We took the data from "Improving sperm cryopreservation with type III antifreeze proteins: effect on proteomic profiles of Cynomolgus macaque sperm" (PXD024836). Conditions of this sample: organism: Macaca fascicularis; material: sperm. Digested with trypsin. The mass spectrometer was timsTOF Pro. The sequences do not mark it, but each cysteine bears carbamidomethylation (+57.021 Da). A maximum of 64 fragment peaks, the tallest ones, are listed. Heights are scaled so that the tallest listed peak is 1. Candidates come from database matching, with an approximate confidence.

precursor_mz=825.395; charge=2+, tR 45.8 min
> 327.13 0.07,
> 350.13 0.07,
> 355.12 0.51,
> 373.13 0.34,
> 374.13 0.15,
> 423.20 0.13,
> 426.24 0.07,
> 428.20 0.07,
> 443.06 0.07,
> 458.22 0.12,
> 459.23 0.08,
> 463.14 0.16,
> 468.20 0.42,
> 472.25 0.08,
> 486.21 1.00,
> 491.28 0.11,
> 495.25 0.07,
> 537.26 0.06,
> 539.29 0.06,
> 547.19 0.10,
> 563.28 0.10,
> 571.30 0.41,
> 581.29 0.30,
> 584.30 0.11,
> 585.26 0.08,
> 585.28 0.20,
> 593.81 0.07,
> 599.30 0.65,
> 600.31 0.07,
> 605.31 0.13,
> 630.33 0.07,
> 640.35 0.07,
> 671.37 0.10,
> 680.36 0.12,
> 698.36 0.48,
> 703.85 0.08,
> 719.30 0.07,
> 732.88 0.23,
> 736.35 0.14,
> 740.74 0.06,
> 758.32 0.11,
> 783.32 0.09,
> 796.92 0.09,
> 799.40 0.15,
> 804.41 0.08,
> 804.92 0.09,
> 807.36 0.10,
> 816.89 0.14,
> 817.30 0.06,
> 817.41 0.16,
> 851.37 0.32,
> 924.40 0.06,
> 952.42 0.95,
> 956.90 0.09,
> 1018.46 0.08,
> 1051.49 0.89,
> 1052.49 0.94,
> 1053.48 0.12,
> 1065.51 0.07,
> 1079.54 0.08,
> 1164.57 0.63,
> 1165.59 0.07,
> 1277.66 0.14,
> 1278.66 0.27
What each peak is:
605.31	y5
736.35	y6
851.37	y7
952.42	y8
1051.49	y9
1164.57	y10
1277.66	y11
703.85	y12++
373.13	b4
486.21	b5
599.30	b6
698.36	b7
799.40	b8
355.12	b4-H2O
468.20	b5-H2O
581.29	b6-H2O
680.36	b7-H2O
458.22	a5
571.30	a6
816.89	prec-NH3++
463.14	internal TDMD
1052.49	y9 isotope
Peptide candidates:
1. EGGEIIVTDMDTIEK | firm, 99%
Modified residues: none | Molecular formula: C69H116N16O28S | Explained intensity: 69% | Measured neutral mass: 1648.775 Da | Order not shown by the fragments: E1-G3, D11-K15